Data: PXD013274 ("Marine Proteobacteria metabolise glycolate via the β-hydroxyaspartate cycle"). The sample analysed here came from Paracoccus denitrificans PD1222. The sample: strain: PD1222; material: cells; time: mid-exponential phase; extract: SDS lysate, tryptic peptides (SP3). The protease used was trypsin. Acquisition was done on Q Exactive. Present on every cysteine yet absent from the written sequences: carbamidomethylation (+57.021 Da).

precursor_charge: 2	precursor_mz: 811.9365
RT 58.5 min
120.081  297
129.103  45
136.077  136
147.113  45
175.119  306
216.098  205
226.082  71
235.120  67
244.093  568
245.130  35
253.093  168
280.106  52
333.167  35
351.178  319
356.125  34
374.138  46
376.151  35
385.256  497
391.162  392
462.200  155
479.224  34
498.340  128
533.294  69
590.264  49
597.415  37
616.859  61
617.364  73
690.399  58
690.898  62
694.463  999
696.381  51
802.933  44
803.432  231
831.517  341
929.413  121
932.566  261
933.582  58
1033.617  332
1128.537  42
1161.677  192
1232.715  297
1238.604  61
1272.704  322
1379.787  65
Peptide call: NEFAQTTHPVLPLR
Confidence in the match: 0.99
Formula: C73H115N21O21
Precursor error: +0.5 ppm
Bonds covered: 11 of 13
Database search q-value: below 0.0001
Protein's organism: Paracoccus denitrificans
Order taken from the database: N1-E2, P12-L13
Matched peaks: y6 694.463, b2 244.093, y3 385.256, b3 391.162, y7 831.517, y9 1033.617, y1 175.119, y11 1232.715, imm. F 120.081, y8 932.566, parent-NH3^2 803.432, a2 216.098, y10 1161.677, b4 462.200, y4 498.340, b8 929.413, y11^2 isotope 617.364, b2-H2O 226.082, int HP 235.120, y12 1379.787, y12^2 isotope 690.898, y11^2 616.859, y12^2 690.399, b5 590.264, b3-NH3 374.138, parent-H2O^2 802.933, y5 597.415